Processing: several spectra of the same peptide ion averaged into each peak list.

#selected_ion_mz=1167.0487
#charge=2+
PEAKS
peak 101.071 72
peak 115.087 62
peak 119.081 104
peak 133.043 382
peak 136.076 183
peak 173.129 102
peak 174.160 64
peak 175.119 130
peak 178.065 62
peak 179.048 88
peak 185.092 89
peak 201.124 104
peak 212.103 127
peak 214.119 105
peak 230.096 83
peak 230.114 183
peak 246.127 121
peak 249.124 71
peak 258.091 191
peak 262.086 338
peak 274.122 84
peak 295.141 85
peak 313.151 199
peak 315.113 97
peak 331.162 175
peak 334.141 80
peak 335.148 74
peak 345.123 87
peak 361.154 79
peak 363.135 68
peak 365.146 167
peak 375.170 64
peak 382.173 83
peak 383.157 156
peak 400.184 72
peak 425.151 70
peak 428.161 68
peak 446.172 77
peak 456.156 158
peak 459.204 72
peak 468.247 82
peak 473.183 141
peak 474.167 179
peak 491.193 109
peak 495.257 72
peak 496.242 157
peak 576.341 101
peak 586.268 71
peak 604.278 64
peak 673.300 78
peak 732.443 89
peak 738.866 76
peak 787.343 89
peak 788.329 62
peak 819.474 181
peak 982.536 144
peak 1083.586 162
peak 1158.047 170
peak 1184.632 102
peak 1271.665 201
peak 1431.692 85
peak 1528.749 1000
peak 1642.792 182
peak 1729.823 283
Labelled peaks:
ion	m/z
y(5)+	576.341
y(6)+ +R	732.443
y(7)+ +S	819.474
y(8)+ +Y	982.536
y(9)+ +T	1083.586
y(10)+ +T	1184.632
y(11)+ +S	1271.665
y(12)+ +C[Carbamidomethyl]	1431.692
y(13)+ +P	1528.749
y(14)+ +N	1642.792
y(15)+ +S	1729.823
b(2)+ +QT	230.114
b(3)+ +T	331.162
b(4)+ +C[Carbamidomethyl]	491.193
b(5)+ +I	604.278
b(2)-H2O+	212.103
b(3)-H2O+	313.151
b(4)-H2O+	473.183
b(4)-NH3+	474.167
b(5)-H2O+	586.268
b(6)-H2O+	673.300
b(7)-H2O+	787.343
b(7)-NH3+	788.329
a(1)+	101.071
precursor-H2O++	1158.047
int. IS-CO	173.129
int. IS	201.124
int. PC[Carbamidomethyl]-CO	230.096
int. C[Carbamidomethyl]I-CO	246.127
int. TF	249.124
int. PC[Carbamidomethyl]	258.091
int. TC[Carbamidomethyl]	262.086
int. C[Carbamidomethyl]I	274.122
int. PC[Carbamidomethyl]S	345.123
int. C[Carbamidomethyl]IS	361.154
int. TTC[Carbamidomethyl]	363.135
int. TC[Carbamidomethyl]I	375.170
int. PC[Carbamidomethyl]ST	446.172
imm(C(cam))	133.043
imm(Y)	136.076
Proposed sequence: QTTC[Carbamidomethyl]ISNPC[Carbamidomethyl]STTYSRPLTFV
Confidence in the match: 99%
Mods: carbamidomethylation on C4 and carbamidomethylation on C9 | Theoretical neutral mass: 2332.0828 Da | Protein match: Keratin-associated protein 11-1 (KRTAP11-1, Q8IUC1) | Residues: 88-107 | Protein's organism: Homo sapiens

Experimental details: organism=Homo sapiens. Spectra were acquired by HCD fragmentation.